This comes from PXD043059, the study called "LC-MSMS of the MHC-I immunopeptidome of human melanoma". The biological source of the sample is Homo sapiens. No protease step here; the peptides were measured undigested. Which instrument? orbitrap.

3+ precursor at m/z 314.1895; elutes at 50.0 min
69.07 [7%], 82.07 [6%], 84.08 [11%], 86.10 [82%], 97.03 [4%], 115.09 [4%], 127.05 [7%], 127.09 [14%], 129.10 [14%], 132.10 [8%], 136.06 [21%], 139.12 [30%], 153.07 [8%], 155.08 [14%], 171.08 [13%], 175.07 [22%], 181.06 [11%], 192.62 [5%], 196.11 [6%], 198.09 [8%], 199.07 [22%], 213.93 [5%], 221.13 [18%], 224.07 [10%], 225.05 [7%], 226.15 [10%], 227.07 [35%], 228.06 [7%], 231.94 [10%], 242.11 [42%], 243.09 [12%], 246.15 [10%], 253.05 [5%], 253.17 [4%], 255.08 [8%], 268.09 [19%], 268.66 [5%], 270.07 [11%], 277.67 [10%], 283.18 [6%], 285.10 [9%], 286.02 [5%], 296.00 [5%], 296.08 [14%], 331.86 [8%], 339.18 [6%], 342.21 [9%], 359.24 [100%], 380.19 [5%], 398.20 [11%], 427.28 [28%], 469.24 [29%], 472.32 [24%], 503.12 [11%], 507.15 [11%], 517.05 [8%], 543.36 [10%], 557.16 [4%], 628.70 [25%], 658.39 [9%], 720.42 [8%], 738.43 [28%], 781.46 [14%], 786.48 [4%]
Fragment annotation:
y1 +L: 132.10
y3 +RA: 359.24
y4 +I: 472.32
y5 +A: 543.36
y6 +D: 658.39
y7 +K: 786.48
b2 +GP: 155.08
b3 +K: 283.18
b4 +D: 398.20
b5 +A: 469.24
b7 +IR: 738.43
y3-NH3: 342.21
b4-H2O: 380.19
b7-H2O: 720.42
a2: 127.09
imm(K-NH3): 84.08
imm(L/I): 86.10
ID: GPKDAIRAL (confident)
Modified residues: none | Theoretical neutral mass: 939.5502 Da | Explained intensity: 40% | Bond coverage: 7 of 8 | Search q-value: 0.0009 | From protein: TOM1-like protein 2 (TOM1L2, Q6ZVM7) | Protein positions: 46-54 | Taxon: Homo sapiens | Order taken from the database: G1-P2